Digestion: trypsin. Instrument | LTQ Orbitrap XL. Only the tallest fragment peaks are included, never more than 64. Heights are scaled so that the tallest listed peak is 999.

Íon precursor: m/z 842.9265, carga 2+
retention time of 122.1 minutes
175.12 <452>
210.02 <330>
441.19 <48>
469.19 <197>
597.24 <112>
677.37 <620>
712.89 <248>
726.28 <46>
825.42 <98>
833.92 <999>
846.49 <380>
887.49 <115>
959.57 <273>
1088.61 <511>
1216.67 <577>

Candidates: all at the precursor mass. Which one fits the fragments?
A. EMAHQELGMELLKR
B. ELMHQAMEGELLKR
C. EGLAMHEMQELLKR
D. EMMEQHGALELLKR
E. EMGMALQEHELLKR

A, i.e. EMAHQELGMELLKR.

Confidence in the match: 99%
Peak assignments: precursor-H2O++ at 833.92, y11++ at 677.37, y10 at 1216.67, y9 at 1088.61, y1 at 175.12, y7 at 846.49, y8 at 959.57, y12++ at 712.89, b4 at 469.19, b5 at 597.24, a4 at 441.19